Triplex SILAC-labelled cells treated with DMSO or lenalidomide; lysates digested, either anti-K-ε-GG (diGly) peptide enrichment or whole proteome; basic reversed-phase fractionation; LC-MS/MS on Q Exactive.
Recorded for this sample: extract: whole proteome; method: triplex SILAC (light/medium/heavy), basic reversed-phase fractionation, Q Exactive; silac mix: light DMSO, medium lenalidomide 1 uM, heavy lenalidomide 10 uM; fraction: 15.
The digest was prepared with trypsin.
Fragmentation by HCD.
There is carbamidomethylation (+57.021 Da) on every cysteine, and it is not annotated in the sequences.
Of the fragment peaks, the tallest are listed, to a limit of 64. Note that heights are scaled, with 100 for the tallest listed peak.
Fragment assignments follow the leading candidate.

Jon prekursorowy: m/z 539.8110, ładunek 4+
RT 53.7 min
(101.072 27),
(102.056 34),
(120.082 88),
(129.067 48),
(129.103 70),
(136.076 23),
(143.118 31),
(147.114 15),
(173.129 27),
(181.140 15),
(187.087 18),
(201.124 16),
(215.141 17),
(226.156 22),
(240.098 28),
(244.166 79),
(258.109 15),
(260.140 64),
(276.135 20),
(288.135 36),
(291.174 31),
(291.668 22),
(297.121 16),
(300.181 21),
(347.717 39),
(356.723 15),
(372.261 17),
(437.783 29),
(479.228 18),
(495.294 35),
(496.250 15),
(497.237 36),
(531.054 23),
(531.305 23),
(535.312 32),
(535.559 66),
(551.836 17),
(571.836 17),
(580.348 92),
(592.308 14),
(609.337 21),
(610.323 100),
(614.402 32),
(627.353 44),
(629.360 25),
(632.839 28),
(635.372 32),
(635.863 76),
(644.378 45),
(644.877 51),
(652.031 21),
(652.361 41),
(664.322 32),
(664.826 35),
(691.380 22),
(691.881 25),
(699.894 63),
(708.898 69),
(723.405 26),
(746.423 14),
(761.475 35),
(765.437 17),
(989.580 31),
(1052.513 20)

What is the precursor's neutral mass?
Multiplying (m/z − 1.00728) by 4 gives a neutral mass of 2155.215 Da.

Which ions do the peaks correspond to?
  147.114 y1
  244.166 y2
  372.261 y3
  614.402 y5
  761.475 y6
  437.783 y7^2+
  989.580 y8
  495.294 y8^2+
  551.836 y9^2+
  580.348 y10^2+
  644.378 y11^2+
  708.898 y12^2+
  765.437 y13^2+
  627.353 b5
  129.103 y1-H2O
  226.156 y2-H2O
  571.836 y10-NH3^2+
  635.372 y11-H2O^2+
  635.863 y11-NH3^2+
  699.894 y12-H2O^2+
  240.098 b2-NH3
  496.250 b4-H2O
  497.237 b4-NH3
  609.337 b5-H2O
  610.323 b5-NH3
  723.405 b6-NH3
  632.839 b11-H2O^2+
  101.072 a1
  535.312 parent-H2O^4+
  535.559 parent-NH3^4+
  258.109 EQ internal
  102.056 imm E
  120.082 imm F
  644.877 y11^2+ 13C

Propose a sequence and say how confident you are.
1. QQKEIIEQGIDLFNKKPK - 99%

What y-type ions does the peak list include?
y1, y2, y3, y5, y6, y7, y8, y9, y10, y11, y12 and y13.

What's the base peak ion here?
m/z 610.323: b5-NH3, the first 5 residues (QQKEI), charge 1+ after loss of ammonia.